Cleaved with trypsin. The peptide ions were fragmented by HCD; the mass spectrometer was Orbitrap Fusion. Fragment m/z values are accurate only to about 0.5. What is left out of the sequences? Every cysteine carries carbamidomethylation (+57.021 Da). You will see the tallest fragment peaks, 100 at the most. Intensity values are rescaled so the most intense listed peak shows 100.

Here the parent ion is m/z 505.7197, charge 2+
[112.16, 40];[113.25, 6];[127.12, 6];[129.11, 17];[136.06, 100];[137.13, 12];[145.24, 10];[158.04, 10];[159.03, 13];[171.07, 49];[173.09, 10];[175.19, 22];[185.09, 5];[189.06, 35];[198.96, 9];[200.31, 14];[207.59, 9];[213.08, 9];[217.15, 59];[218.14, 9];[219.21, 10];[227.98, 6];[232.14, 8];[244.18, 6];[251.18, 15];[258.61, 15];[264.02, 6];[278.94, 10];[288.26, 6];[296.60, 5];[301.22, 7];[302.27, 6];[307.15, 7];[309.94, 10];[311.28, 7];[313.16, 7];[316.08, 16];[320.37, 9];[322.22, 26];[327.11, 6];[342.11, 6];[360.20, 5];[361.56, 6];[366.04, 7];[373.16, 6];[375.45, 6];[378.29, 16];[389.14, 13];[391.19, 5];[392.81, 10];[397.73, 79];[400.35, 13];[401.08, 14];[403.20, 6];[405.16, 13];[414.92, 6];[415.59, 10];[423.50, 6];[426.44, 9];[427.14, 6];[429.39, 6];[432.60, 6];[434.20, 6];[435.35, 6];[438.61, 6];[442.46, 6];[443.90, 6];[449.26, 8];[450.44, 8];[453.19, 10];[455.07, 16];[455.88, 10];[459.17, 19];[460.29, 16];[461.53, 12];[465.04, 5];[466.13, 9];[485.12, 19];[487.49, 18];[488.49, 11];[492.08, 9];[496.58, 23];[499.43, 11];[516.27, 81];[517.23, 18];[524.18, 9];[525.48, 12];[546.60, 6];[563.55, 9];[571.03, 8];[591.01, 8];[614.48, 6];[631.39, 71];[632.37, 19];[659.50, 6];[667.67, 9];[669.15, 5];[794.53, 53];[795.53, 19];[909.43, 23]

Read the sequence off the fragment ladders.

Taking the precursor at m/z 505.7197 with its charge of 2+, we get a neutral mass of 1009.425 Da.

Stepping through the y ions from the C-terminus, beginning from water plus a proton (19.018):
y1 175.19: +156.17 = R
y2 322.22: +147.03 = F
y3 459.17: +136.95 = H
y4 516.27: +57.10 = G
y5 631.39: +115.12 = D
y6 794.53: +163.14 = Y
y7 909.43: +114.90 = D
Last y ion to MH+: 101.00 = T

Answer: the peptide is TDYDGHFR, with calculated mass 1009.425 Da.

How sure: confident
Annotation: 175.19 = y1; 322.22 = y2; 459.17 = y3; 516.27 = y4; 631.39 = y5; 794.53 = y6; 397.73 = y6^2; 909.43 = y7; 217.15 = b2; 189.06 = a2; 136.06 = immonium Y; 517.23 = y4 isotope; 632.37 = y5 isotope; 795.53 = y6 isotope